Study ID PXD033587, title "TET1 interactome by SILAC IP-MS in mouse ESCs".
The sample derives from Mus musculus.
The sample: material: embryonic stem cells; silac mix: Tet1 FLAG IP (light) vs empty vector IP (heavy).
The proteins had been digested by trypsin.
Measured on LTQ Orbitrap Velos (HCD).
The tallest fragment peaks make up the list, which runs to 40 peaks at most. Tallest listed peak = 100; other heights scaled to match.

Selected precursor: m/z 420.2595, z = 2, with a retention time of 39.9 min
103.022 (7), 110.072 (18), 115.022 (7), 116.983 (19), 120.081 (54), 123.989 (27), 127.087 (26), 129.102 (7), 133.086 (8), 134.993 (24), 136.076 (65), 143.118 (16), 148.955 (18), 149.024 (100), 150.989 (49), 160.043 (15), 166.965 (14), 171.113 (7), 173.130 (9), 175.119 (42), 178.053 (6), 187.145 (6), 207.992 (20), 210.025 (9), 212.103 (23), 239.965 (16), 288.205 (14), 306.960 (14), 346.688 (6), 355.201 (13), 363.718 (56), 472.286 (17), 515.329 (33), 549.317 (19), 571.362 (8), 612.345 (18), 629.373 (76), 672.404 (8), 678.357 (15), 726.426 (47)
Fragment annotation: 175.12 [y1 +R], 288.21 [y2 +L], 515.33 [y4 +NL], 629.37 [y5 +N], 726.43 [y6 +P], 363.72 [y6(2+)], 612.35 [y5-17], 355.20 [y6-17(2+)]
Rank 1: IPNNLLR
Certainty: confident, 98%
PTMs: none
Elemental formula: C37H66N12O10
Explained intensity: 31%
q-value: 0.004
Source protein: M-phase phosphoprotein 8 (Mphosph8, Q3TYA6)
Location: 563-569
Neutral mass: 838.504 Da
Order not shown by the fragments: N4-L5